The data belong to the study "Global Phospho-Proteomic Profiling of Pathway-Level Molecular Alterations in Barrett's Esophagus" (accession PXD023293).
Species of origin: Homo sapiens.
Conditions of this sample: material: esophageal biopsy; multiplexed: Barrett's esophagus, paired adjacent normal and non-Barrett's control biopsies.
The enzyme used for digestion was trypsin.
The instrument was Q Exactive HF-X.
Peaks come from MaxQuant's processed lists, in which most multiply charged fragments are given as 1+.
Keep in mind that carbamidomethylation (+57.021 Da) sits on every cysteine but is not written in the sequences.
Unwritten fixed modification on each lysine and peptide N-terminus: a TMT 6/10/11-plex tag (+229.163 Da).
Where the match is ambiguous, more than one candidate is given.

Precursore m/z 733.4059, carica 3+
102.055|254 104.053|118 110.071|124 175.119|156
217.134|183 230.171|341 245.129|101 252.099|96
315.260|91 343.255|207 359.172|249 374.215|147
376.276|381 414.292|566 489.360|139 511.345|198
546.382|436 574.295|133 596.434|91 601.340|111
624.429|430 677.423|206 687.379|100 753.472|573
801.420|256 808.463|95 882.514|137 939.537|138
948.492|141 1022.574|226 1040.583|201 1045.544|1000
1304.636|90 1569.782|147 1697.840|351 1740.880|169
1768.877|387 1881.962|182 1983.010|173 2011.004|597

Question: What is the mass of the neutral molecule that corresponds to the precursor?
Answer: 2197.196 Da [(m/z − 1.00728) × 3].

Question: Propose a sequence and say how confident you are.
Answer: IAPLEEGTLPFNLAEAQR (high)

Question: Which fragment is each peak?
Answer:
mz,ion
102.055,imm(E)
175.119,y1+
217.134,int. PF-CO
230.171,whole tag
245.129,int. PF
315.260,a1+
343.255,b1+
359.172,int. PFN
374.215,y3+
414.292,b2+
511.345,b3+
574.295,y5+
596.434,a4+
624.429,b4+
687.379,y6+
753.472,b5+
801.420,y7+
882.514,b6+
939.537,b7+
948.492,y8+
1022.574,b8-H2O+
1040.583,b8+
1045.544,y9+

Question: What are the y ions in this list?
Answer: y1, y3, y5, y6, y7, y8 and y9.

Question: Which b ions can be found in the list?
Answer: b1, b2, b3, b4, b5, b6, b7 and b8.